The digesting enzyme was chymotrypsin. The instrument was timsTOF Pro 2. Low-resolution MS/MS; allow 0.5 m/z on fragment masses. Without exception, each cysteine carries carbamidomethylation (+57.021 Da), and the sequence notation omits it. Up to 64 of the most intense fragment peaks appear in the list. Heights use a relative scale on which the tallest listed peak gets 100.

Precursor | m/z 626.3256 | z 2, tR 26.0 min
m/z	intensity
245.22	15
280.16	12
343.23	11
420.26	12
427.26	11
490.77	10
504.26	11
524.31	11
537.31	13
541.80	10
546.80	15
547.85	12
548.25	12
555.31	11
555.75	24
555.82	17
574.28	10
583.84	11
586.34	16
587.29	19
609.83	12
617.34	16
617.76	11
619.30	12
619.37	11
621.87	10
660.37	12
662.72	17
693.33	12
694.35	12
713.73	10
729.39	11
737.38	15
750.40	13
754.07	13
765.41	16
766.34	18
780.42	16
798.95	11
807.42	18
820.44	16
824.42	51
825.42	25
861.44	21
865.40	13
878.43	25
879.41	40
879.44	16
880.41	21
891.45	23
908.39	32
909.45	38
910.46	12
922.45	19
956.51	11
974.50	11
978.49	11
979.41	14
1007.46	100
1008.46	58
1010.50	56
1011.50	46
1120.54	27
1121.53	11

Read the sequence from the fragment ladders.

Precursor m/z 626.3256 at 2+ works out to 1250.637 Da neutral mass.

y ladder (C-terminus first), start = water + proton (19.018):
y2 245.22: +226.20 = possibly E + P, or L/I + L/I (order not shown)
y4 537.31: +292.09 = possibly E + Y (order not shown)
y6 780.42: +243.11 = possibly D + K/Q, or E + N, or G + W, or R + S (order not shown)
y7 909.45: +129.03 = E
y8 1010.50: +101.05 = T
From the end of the y ladder to the whole peptide (MH+): 241.14 = possibly K/Q + L/I (order not shown)

From the N-terminus, the b series, with one proton (1.007) as its origin:
b ion 343.23: +342.22 = possibly R + W (order not shown)
b ion 587.29: +244.06 = possibly D + E, or F + P, or L/I + M, or M(+15.99) + P (order not shown)
b ion 878.43: +291.14 = possibly C(+57.02) + M, or K/Q + Y (order not shown)
b ion 1007.46: +129.03 = E
b ion 1120.54: +113.08 = L/I
MH+ less water exceeds the last b ion by 113.09, corresponding to L/I

b 587.29 plus y 780.42 differs from the neutral mass plus two protons by 115.06 = D
b 587.29 plus y 537.31 differs from the neutral mass plus two protons by 128.05 = K/Q
b 878.43 plus y 537.31 differs from the neutral mass plus two protons by 163.09 = Y

Combined: (241.14 Da)TED(K/Q)YELL. These steps give only the mass of each gap. L = Leu or Ile.

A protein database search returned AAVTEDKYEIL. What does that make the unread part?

The gap of 241.14 is AAV, calculated 241.143.
The whole peptide comes to 1250.639 Da, against 1250.637 measured.

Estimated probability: 99%
Peaks accounted for:
- 245.22: y2
- 537.31: y4
- 780.42: y6
- 909.45: y7
- 1010.50: y8
- 555.31: y9++
- 343.23: b4
- 587.29: b6
- 878.43: b8
- 1007.46: b9
- 1120.54: b10
- 891.45: y7-H2O
- 861.44: b8-NH3
- 617.34: prec-H2O++
- 910.46: y7 13C
- 1008.46: b9 13C
- 1011.50: y8 13C
- 1121.53: b10 13C